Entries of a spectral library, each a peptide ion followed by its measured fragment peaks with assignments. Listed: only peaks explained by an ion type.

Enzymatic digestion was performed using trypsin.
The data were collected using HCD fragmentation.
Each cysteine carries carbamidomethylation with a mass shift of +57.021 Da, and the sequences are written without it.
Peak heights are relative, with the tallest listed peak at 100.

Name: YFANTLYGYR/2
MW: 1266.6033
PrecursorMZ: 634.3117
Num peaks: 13
120.081 59 imm(F)
136.076 100 imm(Y)
175.119 15 y1
283.145 70 a2
311.139 21 b2
395.204 7 y3
558.268 17 y4
671.353 13 y5
772.399 11 y6
886.442 18 y7
940.456 8 y8-NH3
957.479 48 y8
1104.547 9 y9
ID confidence: 0.99

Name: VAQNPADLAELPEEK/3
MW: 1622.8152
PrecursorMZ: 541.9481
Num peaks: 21
129.103 11 y1-H2O
143.118 7 a2
147.113 9 y1
171.113 7 b2
199.108 9 internal-PE-CO
201.087 9 internal-AE
227.103 19 internal-PE
243.110 13 internal-QN
258.145 19 y2-H2O
276.156 25 y2
284.124 24 internal-PAD
299.171 11 b3
356.145 21 internal-PEE
387.188 8 y3-H2O
398.167 11 internal-NPAD
413.215 35 b4
502.251 100 y4
615.336 23 y5
696.330 25 b7
744.378 22 y6
815.414 25 y7
ID confidence: 0.99

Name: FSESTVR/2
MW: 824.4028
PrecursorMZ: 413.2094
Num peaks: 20
60.045 1 imm(S)
72.082 8 imm(V)
84.045 2 imm(E-H2O)
102.056 5 imm(E)
120.081 100 imm(F)
158.093 1 y1-NH3
171.077 1 internal-ST-H2O
175.119 10 y1
189.087 2 internal-ST
207.113 16 a2
217.099 3 b2-H2O
235.108 5 b2
257.161 2 y2-NH3
274.188 2 y2
375.236 2 y3
462.267 13 y4
573.299 2 y5-H2O
591.310 18 y5
660.333 4 y6-H2O
678.342 24 y6
ID confidence: 0.99

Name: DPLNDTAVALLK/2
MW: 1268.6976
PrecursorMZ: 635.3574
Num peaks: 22
129.103 71 y1-H2O
130.086 48 y1-NH3
143.118 32 internal-AV-CO
147.113 77 y1
157.134 33 internal-AL-CO
171.113 28 internal-AV
183.149 30 internal-PL-CO
185.092 100 a2
185.128 16 internal-AL
211.144 14 internal-PL
213.087 89 b2
260.197 42 y2
308.162 17 b3-H2O
326.171 30 b3
373.282 22 y3
440.215 15 b4
444.319 27 y4
614.424 18 y6
715.467 21 y7
830.503 29 y8
944.546 54 y9
1057.630 18 y10
ID confidence: 0.99

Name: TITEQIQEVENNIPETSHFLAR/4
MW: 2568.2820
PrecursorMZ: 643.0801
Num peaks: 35
187.144 43 a2
199.108 5 internal-PE-CO
203.103 5 internal-TE-CO
215.139 12 b2
226.082 5 internal-EN-H2O
227.103 6 internal-PE
229.093 12 internal-NN
231.098 9 internal-TE
240.098 4 internal-EQ-H2O
242.150 5 internal-QI
244.093 7 internal-EN
258.109 8 internal-EQ
316.187 4 b3
342.178 4 internal-NNI
358.136 8 internal-ENN
359.157 17 internal-TEQ
359.240 5 y3
427.221 5 b4-H2O
472.243 7 internal-ITEQ
506.310 7 y4
520.272 4 y9-H2O++
529.276 44 y9++
555.278 7 b5-H2O
573.289 10 b5
668.364 5 b6-H2O
686.373 5 b6
730.404 10 y6
814.427 4 b7
831.448 19 y7
925.463 4 b8-H2O
943.474 7 b8
960.492 9 y8
1040.518 4 y9-NH3
1057.544 100 y9
1170.628 4 y10
ID confidence: 0.99